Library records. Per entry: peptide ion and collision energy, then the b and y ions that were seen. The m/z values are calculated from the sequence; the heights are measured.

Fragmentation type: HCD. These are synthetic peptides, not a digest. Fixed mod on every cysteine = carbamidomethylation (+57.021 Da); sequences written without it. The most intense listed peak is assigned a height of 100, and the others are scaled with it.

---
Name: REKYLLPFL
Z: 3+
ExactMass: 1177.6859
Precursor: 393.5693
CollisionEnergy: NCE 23
masses: [132.1019, 279.1703, 345.7003, 376.2231, 402.2423, 414.2459, 450.7687, 524.3029, 577.3093, 690.3933, 803.4774]
heights: [100, 11, 5, 6, 76, 3, 76, 97, 4, 7, 24]
label: ["y1", "y2", "b5++", "y3", "b6++", "b3", "b7++", "b8++", "b4", "b5", "b6"]

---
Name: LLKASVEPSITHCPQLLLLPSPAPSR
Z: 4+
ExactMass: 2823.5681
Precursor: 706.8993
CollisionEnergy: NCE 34
masses: [175.1190, 227.1754, 262.1510, 264.1505, 307.6665, 355.2704, 356.1928, 359.2037, 371.2289, 412.7349, 426.3075, 430.2408, 513.3395, 527.2936, 554.6275, 592.3222, 596.3259, 612.4079, 614.3256, 711.3784, 718.8820, 741.4505, 767.4083, 824.4625, 831.4376, 887.9797, 937.5466, 944.5217, 1001.0637, 1436.7566]
heights: [8, 7, 6, 14, 2, 2, 16, 9, 3, 2, 5, 3, 1, 34, 2, 1, 1, 3, 12, 100, 6, 8, 2, 8, 23, 22, 4, 13, 3, 2]
label: ["y1", "b2", "y2", "y5++", "y6++", "b3", "y7++", "y3", "b7++", "y8++", "b4", "y4", "b5", "y5", "b15+++", "b16+++", "y16+++", "b6", "y6", "y7", "b13++", "b7", "b14++", "y8", "b15++", "b16++", "y9", "b17++", "b18++", "b13"]

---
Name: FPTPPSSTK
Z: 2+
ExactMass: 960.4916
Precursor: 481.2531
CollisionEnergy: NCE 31
masses: [147.1128, 245.1284, 308.6687, 346.1761, 359.1925, 407.7189, 422.2245, 519.2773, 616.3301, 717.3777, 814.4305]
heights: [18, 21, 28, 14, 4, 51, 3, 24, 100, 44, 13]
label: ["y1", "b2", "y6++", "b3", "y7++", "y8++", "y4", "y5", "y6", "y7", "y8"]

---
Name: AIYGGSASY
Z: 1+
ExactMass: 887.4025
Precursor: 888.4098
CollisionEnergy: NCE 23
masses: [182.0812, 185.1284, 269.1132, 340.1503, 348.1918, 405.2133, 427.1823, 462.2347, 484.2038, 541.2253, 549.2667, 620.3038, 704.2886, 707.3359, 817.3727]
heights: [1, 3, 8, 3, 5, 7, 4, 15, 12, 41, 36, 62, 100, 57, 2]
label: ["y1", "b2", "y2", "y3", "b3", "b4", "y4", "b5", "y5", "y6", "b6", "b7", "y7", "b8", "y8"]

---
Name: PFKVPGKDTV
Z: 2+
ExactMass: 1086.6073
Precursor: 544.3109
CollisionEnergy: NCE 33
masses: [118.0863, 219.1339, 245.1284, 308.6687, 373.2234, 377.7342, 422.2504, 435.2476, 462.2558, 472.2918, 485.7715, 495.7846, 519.2773, 569.3446, 616.3301, 715.3985, 843.4935, 869.4880, 970.5356, 990.5618]
heights: [2, 4, 20, 1, 18, 2, 3, 3, 4, 32, 4, 2, 5, 1, 100, 24, 14, 1, 1, 7]
label: ["y1", "y2", "b2", "y6++", "b3", "b7++", "y8++", "b8++", "y4", "b4", "b9++", "y9++", "y5", "b5", "y6", "y7", "y8", "b8", "b9", "y9"]

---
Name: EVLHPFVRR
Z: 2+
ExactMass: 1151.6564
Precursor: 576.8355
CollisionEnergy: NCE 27
masses: [175.1190, 229.1183, 240.1343, 337.7085, 406.2379, 462.7800, 479.2613, 512.3141, 674.4097, 811.4686, 978.5519]
heights: [80, 19, 6, 12, 65, 28, 55, 77, 100, 10, 42]
label: ["y1", "b2", "b4++", "y5++", "y6++", "y7++", "b4", "y8++", "y5", "y6", "b8"]

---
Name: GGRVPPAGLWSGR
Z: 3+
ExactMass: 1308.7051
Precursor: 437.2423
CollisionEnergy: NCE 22
masses: [175.1190, 232.1404, 234.1399, 253.1295, 282.6663, 309.6715, 318.1848, 319.1725, 338.1823, 346.6956, 370.2197, 403.2376, 422.2272, 467.2725, 470.7536, 496.2773, 505.2518, 564.3253, 618.3358, 635.3624, 675.3573, 692.3839, 746.3944, 805.4679, 843.4471]
heights: [8, 7, 16, 17, 15, 8, 15, 38, 4, 21, 3, 27, 2, 1, 4, 9, 100, 1, 7, 18, 29, 57, 11, 28, 3]
label: ["y1", "y2", "b5++", "y4++", "b6++", "y5++", "b7++", "y3", "y6++", "b8++", "b4", "b9++", "y8++", "b5", "y9++", "b10++", "y4", "b6", "y5", "b7", "y6", "b8", "y7", "b9", "y8"]

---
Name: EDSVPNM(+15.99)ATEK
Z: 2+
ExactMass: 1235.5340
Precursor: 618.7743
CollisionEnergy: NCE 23
masses: [147.1128, 245.0768, 276.1554, 332.1089, 377.2031, 403.6893, 431.1772, 448.2402, 453.2235, 496.7395, 528.2300, 554.2530, 595.2756, 709.3185, 806.3713, 860.3455, 905.4397, 961.3931, 992.4717, 1090.4358, 1107.4987]
heights: [1, 5, 1, 12, 1, 28, 15, 1, 2, 2, 1, 1, 1, 2, 100, 1, 2, 1, 4, 1, 1]
label: ["y1", "b2", "y2", "b3", "y3", "y7++", "b4", "y4", "y8++", "y9++", "b5", "y10++", "y5", "y6", "y7", "b8", "y8", "b9", "y9", "b10", "y10"]

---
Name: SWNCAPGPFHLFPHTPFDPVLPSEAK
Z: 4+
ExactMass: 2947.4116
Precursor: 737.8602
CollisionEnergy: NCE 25
masses: [147.1128, 218.1499, 266.1423, 274.1186, 322.6843, 388.1616, 420.7449, 478.2584, 531.2773, 548.1922, 550.2541, 583.9366, 600.3190, 619.2293, 644.3614, 644.6720, 650.8428, 703.6527, 726.0457, 736.0036, 743.4298, 745.0529, 767.8986, 769.0264, 773.3035, 777.4038, 801.0828, 806.7211, 824.8775, 840.4825, 854.4264, 875.4014, 892.4407, 897.9749, 934.7759, 954.4671, 955.5095, 966.5043, 1054.9755, 1088.5649, 1102.5779, 1103.5018, 1117.0757, 1153.0360, 1165.6021, 1199.6306, 1201.1206, 1209.5780, 1300.6783]
heights: [2, 7, 2, 89, 1, 8, 9, 2, 27, 7, 1, 3, 30, 7, 12, 1, 9, 7, 1, 2, 1, 5, 7, 1, 1, 57, 31, 1, 5, 43, 33, 9, 100, 2, 1, 1, 6, 2, 7, 2, 2, 1, 1, 6, 22, 19, 4, 2, 1]
label: ["y1", "y2", "y5++", "b2", "y6++", "b3", "y8++", "y9++", "y5", "b4", "b14+++", "b15+++", "y11++", "b5", "y6", "y17+++", "y12++", "b18+++", "y19+++", "b19+++", "y7", "y20+++", "y14++", "b20+++", "b7", "y21+++", "y22+++", "b21+++", "b14++", "y8", "y23+++", "b15++", "y24+++", "y16++", "b25+++", "y25+++", "y9", "y17++", "b18++", "y19++", "y10", "b19++", "y20++", "b20++", "y21++", "y11", "y22++", "b21++", "y12"]

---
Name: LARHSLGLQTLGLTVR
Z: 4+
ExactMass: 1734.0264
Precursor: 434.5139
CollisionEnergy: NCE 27
masses: [175.1190, 185.1284, 188.1212, 244.6632, 273.1739, 274.1874, 283.1639, 326.1944, 329.7159, 339.7059, 359.8770, 368.2166, 375.2350, 424.7587, 444.2691, 478.2885, 488.3191, 488.7880, 517.6423, 529.3218, 539.3118, 541.3214, 545.3406, 565.3205, 595.8538, 624.3646, 658.4246, 678.4045, 680.9066, 735.4260, 759.4723, 848.5101, 887.5309, 976.5687]
heights: [5, 11, 1, 2, 1, 3, 1, 2, 1, 1, 2, 8, 22, 19, 8, 2, 8, 46, 2, 1, 35, 1, 100, 1, 1, 8, 6, 4, 1, 3, 2, 7, 2, 1]
label: ["y1", "b2", "y3++", "y4++", "y5++", "y2", "b5++", "b9+++", "y6++", "b6++", "b10+++", "b7++", "y3", "b8++", "y8++", "b4", "y4", "b9++", "y14+++", "y10++", "b10++", "y15+++", "y5", "b5", "b11++", "b12++", "y6", "b6", "b13++", "b7", "y7", "b8", "y8", "b9"]

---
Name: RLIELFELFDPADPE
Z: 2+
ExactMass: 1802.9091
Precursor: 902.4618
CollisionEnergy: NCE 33
masses: [148.0604, 245.1132, 270.1924, 360.1401, 383.2765, 431.1772, 451.2607, 507.8028, 512.3191, 528.2300, 625.4032, 643.2570, 772.4716, 901.5142, 1014.5983, 1161.6666, 1276.6936, 1444.7834, 1559.8104]
heights: [3, 100, 1, 10, 2, 1, 1, 1, 5, 7, 4, 1, 4, 13, 6, 6, 39, 2, 19]
label: ["y1", "y2", "b2", "y3", "b3", "y4", "b7++", "b8++", "b4", "y5", "b5", "y6", "b6", "b7", "b8", "b9", "b10", "b12", "b13"]